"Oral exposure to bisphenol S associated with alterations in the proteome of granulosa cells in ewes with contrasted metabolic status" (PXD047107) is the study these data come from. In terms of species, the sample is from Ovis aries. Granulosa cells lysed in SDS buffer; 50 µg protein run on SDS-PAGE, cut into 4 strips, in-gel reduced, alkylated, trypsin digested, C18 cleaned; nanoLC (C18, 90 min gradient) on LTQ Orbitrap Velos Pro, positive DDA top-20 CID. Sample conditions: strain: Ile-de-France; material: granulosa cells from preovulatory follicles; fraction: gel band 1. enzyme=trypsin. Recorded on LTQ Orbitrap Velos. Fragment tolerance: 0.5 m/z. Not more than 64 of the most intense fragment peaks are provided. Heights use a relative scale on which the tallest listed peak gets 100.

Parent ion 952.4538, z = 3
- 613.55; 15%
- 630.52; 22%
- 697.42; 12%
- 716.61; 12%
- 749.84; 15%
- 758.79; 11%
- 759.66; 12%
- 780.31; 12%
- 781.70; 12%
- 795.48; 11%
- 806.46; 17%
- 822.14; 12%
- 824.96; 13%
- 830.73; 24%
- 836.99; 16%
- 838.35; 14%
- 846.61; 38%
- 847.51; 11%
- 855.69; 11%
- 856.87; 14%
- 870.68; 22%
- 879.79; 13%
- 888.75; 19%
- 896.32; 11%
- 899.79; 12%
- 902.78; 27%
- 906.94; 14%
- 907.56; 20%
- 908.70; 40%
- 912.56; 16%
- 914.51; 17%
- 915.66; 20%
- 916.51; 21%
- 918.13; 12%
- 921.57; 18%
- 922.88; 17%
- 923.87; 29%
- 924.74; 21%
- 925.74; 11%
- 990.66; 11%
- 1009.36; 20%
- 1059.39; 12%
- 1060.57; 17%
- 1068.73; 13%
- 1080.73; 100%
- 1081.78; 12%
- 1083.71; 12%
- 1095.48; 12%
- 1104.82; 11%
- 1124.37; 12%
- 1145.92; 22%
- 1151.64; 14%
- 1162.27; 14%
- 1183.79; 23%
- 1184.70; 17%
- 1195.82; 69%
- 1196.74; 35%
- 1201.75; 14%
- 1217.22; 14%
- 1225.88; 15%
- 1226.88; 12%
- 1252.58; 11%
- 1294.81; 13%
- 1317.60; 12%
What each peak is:
630.52 → y6+
759.66 → y7+ +E
846.61 → y8+ +S
1080.73 → y10+ +FS
1195.82 → y11+ +D
1294.81 → y12+ +V
716.61 → y13++ +H
836.99 → y16++ +SPG
1083.71 → y20++
781.70 → b15++
888.75 → b17++ +VD
915.66 → y9-H2O+
847.51 → y8+ 13C
1081.78 → y10+ 13C
Top hit: DGSGFLINLIDSPGHVDFSSEVTAALR and a calcium ion in place of two protons (+37.947 Da), position not fixed by the fragments 0.40 / something unlisted 0.60
Measured neutral mass: 2854.340 Da